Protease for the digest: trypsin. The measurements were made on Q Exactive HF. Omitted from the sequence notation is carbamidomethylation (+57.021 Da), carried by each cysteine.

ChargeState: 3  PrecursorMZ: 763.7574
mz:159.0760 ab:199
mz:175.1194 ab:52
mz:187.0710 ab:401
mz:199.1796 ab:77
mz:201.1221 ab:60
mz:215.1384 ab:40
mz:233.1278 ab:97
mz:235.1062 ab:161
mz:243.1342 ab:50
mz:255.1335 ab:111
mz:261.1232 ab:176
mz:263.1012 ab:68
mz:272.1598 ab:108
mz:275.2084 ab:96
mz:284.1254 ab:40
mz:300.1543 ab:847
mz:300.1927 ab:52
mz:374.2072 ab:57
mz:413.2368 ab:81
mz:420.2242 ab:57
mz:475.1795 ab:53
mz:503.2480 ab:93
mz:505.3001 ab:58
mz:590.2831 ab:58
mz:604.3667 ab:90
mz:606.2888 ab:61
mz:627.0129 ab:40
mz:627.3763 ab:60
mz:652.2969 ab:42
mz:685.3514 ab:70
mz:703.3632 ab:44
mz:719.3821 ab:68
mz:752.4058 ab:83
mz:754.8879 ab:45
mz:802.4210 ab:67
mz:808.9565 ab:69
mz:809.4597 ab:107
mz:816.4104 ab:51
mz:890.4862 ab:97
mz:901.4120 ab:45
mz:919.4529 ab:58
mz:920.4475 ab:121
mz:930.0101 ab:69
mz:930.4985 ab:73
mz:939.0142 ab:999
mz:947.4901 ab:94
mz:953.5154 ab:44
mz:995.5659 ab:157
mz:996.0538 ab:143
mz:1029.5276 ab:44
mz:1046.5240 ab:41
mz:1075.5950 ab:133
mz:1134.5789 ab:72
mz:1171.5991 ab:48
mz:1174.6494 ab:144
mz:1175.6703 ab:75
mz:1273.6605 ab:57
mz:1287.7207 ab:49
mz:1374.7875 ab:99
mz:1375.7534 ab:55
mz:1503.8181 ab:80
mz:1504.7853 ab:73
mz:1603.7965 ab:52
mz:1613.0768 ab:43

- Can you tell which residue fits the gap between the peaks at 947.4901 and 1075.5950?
  Difference 128.1049, in line with lysine (K) (residue mass 128.0950).

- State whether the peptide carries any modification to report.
  No modifications to list.

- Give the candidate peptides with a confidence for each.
  * DALIPYIESIVKDIDVTEKK 0.99

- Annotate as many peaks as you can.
  a2 (159.0760); b2 (187.0710); int SI (201.1221); int IE-CO (215.1384); int PY-CO (233.1278); int IE (243.1342); int PY (261.1232); a3 (272.1598); y2 (275.2084); b3 (300.1543); int SIV (300.1927); int IPY (374.2072); b4 (413.2368); int PYIE (503.2480); y4 (505.3001); int PYIES (590.2831); y5 (604.3667); int PYIESI (703.3632); y6 (719.3821); y13^2+ (752.4058); y14^2+ (808.9565); y14^2+ isotope (809.4597); y15^2+ (890.4862); y16-H2O^2+ (930.0101); y16-NH3^2+ (930.4985); y16^2+ (939.0142); y8 (947.4901); y17^2+ (995.5659); y9 (1075.5950); y10 (1174.6494); y12 (1374.7875); y13 (1503.8181)